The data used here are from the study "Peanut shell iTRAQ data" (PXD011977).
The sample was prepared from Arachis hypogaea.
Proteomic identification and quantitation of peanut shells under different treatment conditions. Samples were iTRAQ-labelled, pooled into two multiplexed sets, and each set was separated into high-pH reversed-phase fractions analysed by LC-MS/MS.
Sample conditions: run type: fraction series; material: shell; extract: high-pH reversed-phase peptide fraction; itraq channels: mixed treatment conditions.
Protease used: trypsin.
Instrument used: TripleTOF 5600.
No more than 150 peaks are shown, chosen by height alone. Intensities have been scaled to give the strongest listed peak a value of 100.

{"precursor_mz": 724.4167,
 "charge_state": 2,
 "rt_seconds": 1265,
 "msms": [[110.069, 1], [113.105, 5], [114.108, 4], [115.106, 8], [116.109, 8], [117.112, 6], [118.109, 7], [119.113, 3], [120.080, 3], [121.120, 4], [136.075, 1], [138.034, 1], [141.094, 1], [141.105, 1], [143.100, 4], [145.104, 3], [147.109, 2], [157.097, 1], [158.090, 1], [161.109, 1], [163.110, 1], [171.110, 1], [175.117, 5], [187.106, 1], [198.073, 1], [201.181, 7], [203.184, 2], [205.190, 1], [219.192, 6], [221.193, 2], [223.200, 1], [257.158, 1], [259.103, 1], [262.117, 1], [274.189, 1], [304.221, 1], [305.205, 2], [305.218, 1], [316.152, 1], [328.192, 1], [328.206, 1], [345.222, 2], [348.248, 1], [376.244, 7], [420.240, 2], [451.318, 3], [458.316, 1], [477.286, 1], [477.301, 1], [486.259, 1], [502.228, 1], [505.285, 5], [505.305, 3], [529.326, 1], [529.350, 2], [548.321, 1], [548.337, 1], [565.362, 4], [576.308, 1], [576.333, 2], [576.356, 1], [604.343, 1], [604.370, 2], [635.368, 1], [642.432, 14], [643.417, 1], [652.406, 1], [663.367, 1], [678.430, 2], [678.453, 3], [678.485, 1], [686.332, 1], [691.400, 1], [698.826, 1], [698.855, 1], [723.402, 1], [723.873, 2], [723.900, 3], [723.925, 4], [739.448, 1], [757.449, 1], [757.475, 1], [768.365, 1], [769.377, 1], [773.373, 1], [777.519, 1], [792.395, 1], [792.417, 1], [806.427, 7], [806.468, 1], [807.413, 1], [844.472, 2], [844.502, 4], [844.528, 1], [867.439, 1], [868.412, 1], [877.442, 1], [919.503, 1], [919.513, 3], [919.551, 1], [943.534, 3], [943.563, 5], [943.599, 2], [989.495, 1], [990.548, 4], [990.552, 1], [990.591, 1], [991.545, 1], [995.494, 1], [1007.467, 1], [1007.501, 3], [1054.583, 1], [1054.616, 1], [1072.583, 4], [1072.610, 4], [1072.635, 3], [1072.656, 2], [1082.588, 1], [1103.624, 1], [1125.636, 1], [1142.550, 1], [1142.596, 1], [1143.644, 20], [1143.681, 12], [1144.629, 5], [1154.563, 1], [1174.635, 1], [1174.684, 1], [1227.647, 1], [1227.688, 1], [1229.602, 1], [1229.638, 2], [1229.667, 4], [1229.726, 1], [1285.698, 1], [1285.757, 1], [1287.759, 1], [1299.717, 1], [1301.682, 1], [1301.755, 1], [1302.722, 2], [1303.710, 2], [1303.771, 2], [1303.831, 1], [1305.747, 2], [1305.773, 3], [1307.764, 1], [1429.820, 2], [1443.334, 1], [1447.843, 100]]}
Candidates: {"(itraq8)-AEVSDIAIAVR": "99%"}
Elemental formula: C56[13C]7H110N17[15N]O20 | Calculated monoisotopic mass: 1446.8349 Da | Precursor error: -11.1 ppm | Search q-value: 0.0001 | Precursor neutral mass: 1446.819 Da | Order not fixed by the main ion series: none
Peak annotations: 113.105 -> reporter, 114.108 -> reporter, 115.106 -> reporter, 116.109 -> reporter, 117.112 -> reporter, 118.109 -> reporter, 119.113 -> reporter, 121.120 -> reporter, 158.090 -> y1-NH3, 175.117 -> y1, 257.158 -> y2-NH3, 274.189 -> y2, 316.152 -> int EVS, 328.206 -> y3-NH3, 345.222 -> y3, 376.244 -> b1, 458.316 -> y4, 477.301 -> a2, 505.305 -> b2, 529.350 -> y5, 604.370 -> b3, 642.432 -> y6, 691.400 -> b4, 739.448 -> y7-H2O, 757.449 -> y7, 806.427 -> b5, 844.502 -> y8, 919.513 -> b6, 943.563 -> y9, 990.548 -> b7, 991.545 -> b7 iso1, 1054.583 -> y10-H2O, 1072.610 -> y10, 1103.624 -> b8, 1174.684 -> b9, 1447.843 -> parent
Another precursor seems to contribute: (itraq8)-DGVSESQFNQVLNK(itraq8), 3+, precursor 725.05. Ions: 565.362 -> y2, 576.333 -> b3, 663.367 -> b4, 678.453 -> y3, 777.519 -> y4, 1007.501 -> b7